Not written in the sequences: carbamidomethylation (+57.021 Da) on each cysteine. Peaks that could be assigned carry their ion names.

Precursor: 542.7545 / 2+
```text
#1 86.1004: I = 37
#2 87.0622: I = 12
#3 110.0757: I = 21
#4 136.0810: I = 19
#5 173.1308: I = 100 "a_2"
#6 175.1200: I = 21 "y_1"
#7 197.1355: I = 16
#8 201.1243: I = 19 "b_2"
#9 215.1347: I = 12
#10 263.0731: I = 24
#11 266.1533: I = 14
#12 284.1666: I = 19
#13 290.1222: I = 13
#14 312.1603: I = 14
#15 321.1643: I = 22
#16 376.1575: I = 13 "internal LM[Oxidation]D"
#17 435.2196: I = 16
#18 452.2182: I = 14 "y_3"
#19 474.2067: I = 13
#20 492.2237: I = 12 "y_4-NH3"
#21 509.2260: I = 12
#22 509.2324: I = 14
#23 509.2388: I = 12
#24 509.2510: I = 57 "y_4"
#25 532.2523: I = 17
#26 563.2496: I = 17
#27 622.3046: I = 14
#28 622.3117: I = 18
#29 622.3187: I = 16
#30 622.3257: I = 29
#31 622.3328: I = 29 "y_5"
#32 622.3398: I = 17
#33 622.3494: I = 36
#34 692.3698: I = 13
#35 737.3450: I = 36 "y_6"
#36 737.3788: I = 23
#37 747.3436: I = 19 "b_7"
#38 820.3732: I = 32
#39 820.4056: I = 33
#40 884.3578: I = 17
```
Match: SLM[Oxidation]DLGNYR
ID confidence: 99%
Mods: oxidation on M3
Backbone bonds with an ion: 7 of 8
Taxon: Helicobacter pylori
Observed mass: 1083.494 Da
Order not fixed by the main ion series: S1-L2

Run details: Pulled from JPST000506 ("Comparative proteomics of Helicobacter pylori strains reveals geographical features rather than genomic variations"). Proteolysis: trypsin.